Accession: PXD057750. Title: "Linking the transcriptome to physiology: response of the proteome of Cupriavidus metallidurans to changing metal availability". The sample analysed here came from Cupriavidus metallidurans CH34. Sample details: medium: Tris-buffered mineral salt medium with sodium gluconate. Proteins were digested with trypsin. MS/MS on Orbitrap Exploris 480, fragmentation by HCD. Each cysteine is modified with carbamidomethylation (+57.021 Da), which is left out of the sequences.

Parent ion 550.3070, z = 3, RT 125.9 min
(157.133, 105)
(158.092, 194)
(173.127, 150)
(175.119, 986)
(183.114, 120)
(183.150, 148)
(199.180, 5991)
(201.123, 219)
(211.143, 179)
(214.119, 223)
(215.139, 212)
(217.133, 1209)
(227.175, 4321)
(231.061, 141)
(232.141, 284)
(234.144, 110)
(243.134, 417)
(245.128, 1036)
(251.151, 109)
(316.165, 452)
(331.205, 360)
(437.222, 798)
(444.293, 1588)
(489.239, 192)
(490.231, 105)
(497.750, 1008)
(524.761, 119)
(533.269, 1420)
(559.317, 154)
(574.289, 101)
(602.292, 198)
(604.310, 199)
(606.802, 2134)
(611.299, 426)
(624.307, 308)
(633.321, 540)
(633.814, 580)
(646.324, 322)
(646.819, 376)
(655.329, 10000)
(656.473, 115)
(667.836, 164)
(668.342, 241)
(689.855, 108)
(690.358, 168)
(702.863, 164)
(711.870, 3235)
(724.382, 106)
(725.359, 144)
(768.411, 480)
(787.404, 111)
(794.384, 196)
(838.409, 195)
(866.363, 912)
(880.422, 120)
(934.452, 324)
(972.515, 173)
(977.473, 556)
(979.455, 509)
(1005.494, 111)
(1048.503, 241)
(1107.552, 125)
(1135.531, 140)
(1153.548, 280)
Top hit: LIIPFAPGGTTDIVGR plus a sodium ion in place of a proton (+21.982 Da), site not determined
Confidence: 90%
Runners-up: nothing close
Protein: Extra-cytoplasmic Solute Receptor protein (bug, Q1LR19)
Protein's organism: Cupriavidus metallidurans
Fragment matches:
| m/z | ion |
|---|---|
| 175.12 | y1 |
| 232.14 | y2 |
| 331.21 | y3 |
| 444.29 | y4 |
| 497.75 | y10 2+ |
| 533.27 | y11 2+ |
| 606.80 | y12 2+ |
| 655.33 | y13 2+ |
| 437.22 | y13 3+ |
| 711.87 | y14 2+ |
| 768.41 | y15 2+ |
| 227.18 | b2 |
| 158.09 | y1-NH3 |
| 977.47 | y10-NH3 |
| 489.24 | y10-NH3 2+ |
| 1048.50 | y11-NH3 |
| 646.32 | y13-H2O 2+ |
| 646.82 | y13-NH3 2+ |
| 702.86 | y14-H2O 2+ |
| 199.18 | a2 |
| 183.15 | int. IP-CO |
| 211.14 | int. IP |
| 217.13 | int. PF-CO |
| 245.13 | int. PF |
| 316.17 | int. PFA |